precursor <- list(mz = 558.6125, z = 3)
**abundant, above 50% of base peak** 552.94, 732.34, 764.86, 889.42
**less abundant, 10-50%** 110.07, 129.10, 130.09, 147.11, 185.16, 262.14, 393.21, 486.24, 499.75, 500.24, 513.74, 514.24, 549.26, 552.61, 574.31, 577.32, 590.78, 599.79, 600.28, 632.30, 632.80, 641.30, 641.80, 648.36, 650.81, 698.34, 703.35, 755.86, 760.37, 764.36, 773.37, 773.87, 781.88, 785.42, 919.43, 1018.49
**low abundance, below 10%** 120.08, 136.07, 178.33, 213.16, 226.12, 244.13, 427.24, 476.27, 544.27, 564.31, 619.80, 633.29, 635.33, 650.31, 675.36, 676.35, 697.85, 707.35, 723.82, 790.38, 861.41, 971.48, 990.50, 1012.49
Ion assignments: p-NH3^3 at 552.94 | b8 at 889.42 | y1 at 147.11 | y7^2 at 393.21 | immonium H at 110.07 | b14^2 at 764.36 | b9^2 at 513.74 | y6 at 648.36 | y2 at 262.14 | y1-NH3 at 130.09 | b6 at 703.35 | y1-H2O at 129.10 | y5 at 577.32 | b10^2 at 549.26 | b12-H2O^2 at 641.30 | y9^2 at 486.24 | p-H2O^3 at 552.61 | b5 at 574.31 | y7 at 785.42 | b13-H2O^2 13C at 698.34 | b7 at 760.37 | b11^2 at 599.79 | b11-H2O^2 at 590.78 | b12^2 at 650.31 | b4 at 427.24 | b13-H2O^2 at 697.85 | immonium F at 120.08 | y4 at 476.27 | y2-H2O at 244.13 | a6 at 675.36 | y9 at 971.48
Best hit: RNVGFEGEHATTLDK
Assignment confidence: 0.99
Modified residues: none | Chemical formula: C71H112N22O25 | Theoretical neutral mass: 1672.8169 Da | Cleavages seen: 11 of 14 | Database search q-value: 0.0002 | Observed mass: 1672.816 Da | Residues the ladder does not order: R1-G4

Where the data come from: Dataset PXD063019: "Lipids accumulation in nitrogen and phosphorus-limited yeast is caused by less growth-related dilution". Species in the dataset: Yarrowia lipolytica and Rhodotorula toruloides. Experimental condition: strain: IFO0880; material: cells; method: label-free data-dependent acquisition, Orbitrap Fusion Lumos. Protein digestion was performed with trypsin. Spectra were acquired by HCD fragmentation.